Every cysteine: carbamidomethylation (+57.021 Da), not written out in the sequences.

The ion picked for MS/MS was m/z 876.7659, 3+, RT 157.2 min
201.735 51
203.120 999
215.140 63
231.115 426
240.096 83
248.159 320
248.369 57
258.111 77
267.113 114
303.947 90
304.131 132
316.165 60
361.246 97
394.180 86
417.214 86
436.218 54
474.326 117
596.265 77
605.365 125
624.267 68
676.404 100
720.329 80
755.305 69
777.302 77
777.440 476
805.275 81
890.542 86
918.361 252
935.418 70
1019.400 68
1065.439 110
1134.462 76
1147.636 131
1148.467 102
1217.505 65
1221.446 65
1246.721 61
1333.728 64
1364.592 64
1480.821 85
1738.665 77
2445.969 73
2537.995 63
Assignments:
- 248.159: y2 +TK
- 361.246: y3 +L
- 474.326: y4 +L
- 605.365: y5 +M
- 676.404: y6 +A
- 777.440: y7 +T
- 890.542: y8 +I
- 1147.636: y10 +EQ
- 1246.721: y11 +V
- 1333.728: y12 +S
- 1480.821: y13 +F
- 231.115: b2 +VM
- 394.180: b3 +Y
- 1148.467: b9
- 203.120: a2
- 215.140: int. IT
- 304.131: int. TAM
- 316.165: int. AML
- 417.214: int. ITAM
Proposed peptides:
1. VMYMDEEHLFSVEQITAMLLTK, very strong
Modifications: none | Chemical formula: C117H186N26O36S3 | Bond coverage: 13 of 21 | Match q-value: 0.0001 | Source protein: Heat shock protein 105 kDa (HSPA4L, A0ABI7YCK3) | Taxon: Felis catus | Precursor neutral mass: 2627.276 Da | Stretches of unproven order: V1-M2, M4-L9, E13-Q14, T21-K22

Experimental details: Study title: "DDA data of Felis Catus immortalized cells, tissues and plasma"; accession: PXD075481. The sample analysed here came from Felis catus. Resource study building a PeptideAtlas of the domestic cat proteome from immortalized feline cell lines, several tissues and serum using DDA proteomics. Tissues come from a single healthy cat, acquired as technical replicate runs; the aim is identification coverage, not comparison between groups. Recorded for this sample: material: brain tissue; health: healthy. The enzyme used for digestion was trypsin. Instrument: Q Exactive HF (fragmentation by HCD).